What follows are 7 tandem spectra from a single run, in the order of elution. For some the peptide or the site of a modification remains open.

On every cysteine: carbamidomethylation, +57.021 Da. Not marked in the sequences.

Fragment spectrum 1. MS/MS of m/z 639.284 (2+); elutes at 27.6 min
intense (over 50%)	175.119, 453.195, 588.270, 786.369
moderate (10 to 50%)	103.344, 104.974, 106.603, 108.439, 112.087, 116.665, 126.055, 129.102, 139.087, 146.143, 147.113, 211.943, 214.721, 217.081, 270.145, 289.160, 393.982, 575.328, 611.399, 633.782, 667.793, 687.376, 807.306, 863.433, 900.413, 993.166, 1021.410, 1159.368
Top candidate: no peptide assigned
Precursor neutral mass: 1276.553 Da

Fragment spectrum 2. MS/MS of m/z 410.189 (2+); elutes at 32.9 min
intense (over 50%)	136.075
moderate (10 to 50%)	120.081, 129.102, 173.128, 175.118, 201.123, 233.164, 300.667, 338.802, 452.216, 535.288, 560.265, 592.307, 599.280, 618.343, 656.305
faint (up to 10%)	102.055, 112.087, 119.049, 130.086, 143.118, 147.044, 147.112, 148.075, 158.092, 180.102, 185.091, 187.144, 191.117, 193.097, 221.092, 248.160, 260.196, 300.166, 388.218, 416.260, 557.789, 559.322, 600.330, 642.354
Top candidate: YGFGM[Oxidation]TK
How sure: 0.90
Close rivals: n/a
Matched intensity: 56% | Precursor neutral mass: 818.363 Da
Peak assignments: 136.08 = imm. Y, 120.08 = imm. F, 592.31 = y6-CH4SO, 656.31 = y6, 129.10 = y1-H2O, 452.22 = y4, 535.29 = y5-CH4SO, 599.28 = y5, 147.11 = y1, 221.09 = b2, 193.10 = a2, 388.22 = y4-CH4SO, 130.09 = y1-NH3, 248.16 = y2

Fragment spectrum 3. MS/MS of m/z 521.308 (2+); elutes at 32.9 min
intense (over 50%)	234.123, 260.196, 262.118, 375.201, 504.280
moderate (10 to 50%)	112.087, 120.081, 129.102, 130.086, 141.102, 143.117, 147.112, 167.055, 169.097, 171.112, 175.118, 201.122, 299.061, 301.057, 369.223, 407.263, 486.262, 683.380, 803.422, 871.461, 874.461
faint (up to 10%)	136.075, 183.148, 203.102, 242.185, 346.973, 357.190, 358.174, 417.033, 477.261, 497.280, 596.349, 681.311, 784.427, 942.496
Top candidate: not identified
Precursor neutral mass: 1040.601 Da

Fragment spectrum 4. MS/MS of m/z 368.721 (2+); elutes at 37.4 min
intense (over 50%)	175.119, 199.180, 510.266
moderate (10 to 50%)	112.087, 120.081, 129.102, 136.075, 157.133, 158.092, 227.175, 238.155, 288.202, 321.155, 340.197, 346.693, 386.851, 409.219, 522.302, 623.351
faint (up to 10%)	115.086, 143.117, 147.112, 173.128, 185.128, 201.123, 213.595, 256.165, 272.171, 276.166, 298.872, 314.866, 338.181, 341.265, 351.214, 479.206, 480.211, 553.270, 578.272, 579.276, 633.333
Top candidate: no reliable match
Precursor neutral mass: 735.427 Da

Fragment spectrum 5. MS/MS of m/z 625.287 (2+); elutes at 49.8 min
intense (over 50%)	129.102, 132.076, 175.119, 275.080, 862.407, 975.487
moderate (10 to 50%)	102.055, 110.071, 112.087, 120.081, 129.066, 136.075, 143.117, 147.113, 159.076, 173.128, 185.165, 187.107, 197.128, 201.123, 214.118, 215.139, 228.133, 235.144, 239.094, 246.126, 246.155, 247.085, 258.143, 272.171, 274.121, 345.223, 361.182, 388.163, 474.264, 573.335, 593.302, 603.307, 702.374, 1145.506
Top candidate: NCLCVEEVAR
How sure: 0.99
Close rivals: n/a
Matched intensity: 53% | Precursor neutral mass: 1248.559 Da
Peak assignments: 862.41 = y7, 175.12 = y1, 975.49 = y8, 275.08 = b2, 702.37 = y6, 603.31 = y5, 474.26 = y4, 388.16 = b3, 102.06 = imm. E, 246.16 = y2, 112.09 = imm. R-NH3, 247.09 = a2, 246.13 = int(CL-CO), 345.22 = y3, 274.12 = int(CL)

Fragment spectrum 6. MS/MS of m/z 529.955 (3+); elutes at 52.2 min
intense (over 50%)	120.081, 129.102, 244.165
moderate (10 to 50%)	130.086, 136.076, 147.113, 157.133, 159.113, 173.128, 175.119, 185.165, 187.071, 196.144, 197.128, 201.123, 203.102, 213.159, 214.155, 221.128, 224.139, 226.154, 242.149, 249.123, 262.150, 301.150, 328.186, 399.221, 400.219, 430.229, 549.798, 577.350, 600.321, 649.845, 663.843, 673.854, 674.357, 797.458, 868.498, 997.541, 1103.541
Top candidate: QLFTTEAGSRPGVPK
How sure: 0.99
Close rivals: n/a
Matched intensity: 62% | Precursor neutral mass: 1586.843 Da
Peak assignments: 120.08 = imm. F, 244.17 = y2, 129.10 = y1-H2O, 197.13 = int(VP), 214.16 = a2, 147.11 = y1, 600.32 = y12^2, 549.80 = y11^2, 797.46 = y8, 203.10 = int(TT), 868.50 = y9, 663.84 = b13-H2O^2, 226.15 = y2-H2O, 224.14 = b2-H2O, 242.15 = b2, 221.13 = int(FT-CO), 997.54 = y10, 130.09 = y1-NH3, 674.36 = y13^2 iso1, 249.12 = int(FT), 673.85 = y13^2

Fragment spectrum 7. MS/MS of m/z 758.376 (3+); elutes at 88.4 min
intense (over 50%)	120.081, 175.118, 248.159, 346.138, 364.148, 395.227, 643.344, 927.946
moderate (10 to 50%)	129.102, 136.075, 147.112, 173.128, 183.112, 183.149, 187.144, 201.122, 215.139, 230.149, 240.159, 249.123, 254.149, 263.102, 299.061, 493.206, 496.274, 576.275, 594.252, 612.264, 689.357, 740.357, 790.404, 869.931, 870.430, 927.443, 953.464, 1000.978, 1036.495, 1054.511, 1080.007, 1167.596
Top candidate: none found
Precursor neutral mass: 2272.106 Da

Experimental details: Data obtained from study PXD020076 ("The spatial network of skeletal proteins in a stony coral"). The sample derives from Stylophora pistillata. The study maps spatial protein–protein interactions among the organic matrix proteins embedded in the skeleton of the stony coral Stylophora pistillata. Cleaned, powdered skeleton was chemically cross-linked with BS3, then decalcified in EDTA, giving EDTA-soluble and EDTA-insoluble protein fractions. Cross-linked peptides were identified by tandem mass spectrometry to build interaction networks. Recorded for this sample: material: skeleton (cleaned skeletal powder); treatment: BS3 cross-linking; extract: EDTA-insoluble skeletal organic matrix. Proteolysis was carried out with trypsin. MS/MS acquired on Q Exactive HF.